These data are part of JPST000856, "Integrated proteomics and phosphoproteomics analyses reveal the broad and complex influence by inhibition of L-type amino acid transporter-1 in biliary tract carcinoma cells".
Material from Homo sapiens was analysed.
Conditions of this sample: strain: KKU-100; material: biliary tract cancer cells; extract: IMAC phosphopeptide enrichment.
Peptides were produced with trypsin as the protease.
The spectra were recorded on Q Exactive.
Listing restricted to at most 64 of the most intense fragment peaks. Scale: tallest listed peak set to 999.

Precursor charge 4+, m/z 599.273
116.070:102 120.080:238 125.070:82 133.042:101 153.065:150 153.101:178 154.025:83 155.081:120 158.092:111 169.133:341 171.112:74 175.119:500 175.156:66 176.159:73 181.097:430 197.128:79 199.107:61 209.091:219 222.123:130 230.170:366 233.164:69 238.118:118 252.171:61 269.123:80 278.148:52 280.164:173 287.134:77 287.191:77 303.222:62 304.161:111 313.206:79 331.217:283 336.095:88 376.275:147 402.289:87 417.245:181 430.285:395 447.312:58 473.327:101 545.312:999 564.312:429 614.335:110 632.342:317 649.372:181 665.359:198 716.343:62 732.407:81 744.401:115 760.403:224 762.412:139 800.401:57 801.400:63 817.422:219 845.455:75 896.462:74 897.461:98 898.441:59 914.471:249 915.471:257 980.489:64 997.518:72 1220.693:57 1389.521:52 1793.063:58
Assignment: (tmt)-TVDSQGPT(ph)PVC(cam)T(ph)PTFLER
Confidence: 99%
Theoretical neutral mass: 2393.0578 Da | Backbone bonds with an ion: 13 of 17 | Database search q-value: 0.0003 | Protein match: MKI67 FHA domain-interacting nucleolar phosphoprotein (NIFK, Q9BYG3) | Observed mass: 2393.063 Da
Explained peaks: 175.119 -> y1; 304.161 -> y2; 417.245 -> y3; 564.312 -> y4; 665.359 -> y5; 762.412 -> y6; 331.217 -> b1; 430.285 -> b2; 545.312 -> b3; 632.342 -> b4; 760.403 -> b5; 817.422 -> b6; 914.471 -> b7; 158.092 -> y1-NH3; 287.134 -> y2-NH3; 744.401 -> y6-H2O; 845.455 -> y7-H3PO4; 614.335 -> b4-H2O; 800.401 -> b6-NH3; 896.462 -> b7-H2O; 997.518 -> b8-H3PO4; 303.222 -> a1; 402.289 -> a2; 732.407 -> a5; 155.081 -> internal-GP; 169.133 -> internal-PV-CO; 171.112 -> internal-PT-CO; 181.097 -> internal-PT-H2O; 197.128 -> internal-PV; 199.107 -> internal-PT; 336.095 -> internal-GPT(ph); 120.080 -> immonium F; 133.042 -> immonium C(cam); 230.170 -> intact tag; 915.471 -> b7 M+1